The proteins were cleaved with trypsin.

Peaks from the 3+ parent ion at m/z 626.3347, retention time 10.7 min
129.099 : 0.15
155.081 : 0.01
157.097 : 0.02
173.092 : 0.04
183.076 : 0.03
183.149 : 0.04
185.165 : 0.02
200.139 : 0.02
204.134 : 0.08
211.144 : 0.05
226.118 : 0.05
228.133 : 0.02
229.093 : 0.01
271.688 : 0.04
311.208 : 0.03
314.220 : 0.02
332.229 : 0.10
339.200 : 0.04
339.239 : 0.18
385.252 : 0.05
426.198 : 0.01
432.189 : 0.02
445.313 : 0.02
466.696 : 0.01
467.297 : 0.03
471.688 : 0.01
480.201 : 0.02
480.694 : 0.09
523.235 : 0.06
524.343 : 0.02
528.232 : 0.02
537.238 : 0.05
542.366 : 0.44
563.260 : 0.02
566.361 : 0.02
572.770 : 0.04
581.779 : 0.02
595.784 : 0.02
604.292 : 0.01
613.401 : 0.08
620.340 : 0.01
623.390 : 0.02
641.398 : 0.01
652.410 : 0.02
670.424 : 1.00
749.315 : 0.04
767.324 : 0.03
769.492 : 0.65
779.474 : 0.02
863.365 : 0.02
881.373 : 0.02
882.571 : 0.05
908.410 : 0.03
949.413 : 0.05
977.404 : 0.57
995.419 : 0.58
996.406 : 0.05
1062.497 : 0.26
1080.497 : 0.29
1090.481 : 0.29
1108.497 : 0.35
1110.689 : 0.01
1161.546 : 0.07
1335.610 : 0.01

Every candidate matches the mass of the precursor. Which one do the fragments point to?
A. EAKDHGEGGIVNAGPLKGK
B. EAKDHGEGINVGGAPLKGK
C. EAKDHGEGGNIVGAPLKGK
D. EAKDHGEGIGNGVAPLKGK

The answer is EAKDHGEGGNIVGAPLKGK, option C. The counts of b and y ions that match are 10 for A, 10 for B, 16 for C and 11 for D.

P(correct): 99%
Assignments: 157.097 internal-VG, 173.092 a2, 183.076 b2-H2O, 183.149 internal-PL-CO, 200.139 internal-AK, 204.134 y2, 211.144 internal-PL, 226.118 internal-GAP, 228.133 internal-NI, 229.093 internal-GGN, 271.688 y5 2+, 314.220 y3-H2O, 332.229 y3, 339.200 internal-GAPL, 339.239 internal-PLK, 385.252 y8 2+, 426.198 b4-H2O, 432.189 b9-H2O 2+, 445.313 y4, 542.366 y5, 563.260 b5-H2O, 595.784 b12-NH3 2+, 604.292 b12 2+, 613.401 y6, 620.340 precursor-H2O 3+, 670.424 y7, 749.315 b7-H2O, 767.324 b7, 769.492 y8, 863.365 b9-H2O, 881.373 b9, 882.571 y9, 977.404 b10-H2O, 995.419 b10, 1090.481 b11-H2O, 1108.497 b11, 1335.610 b14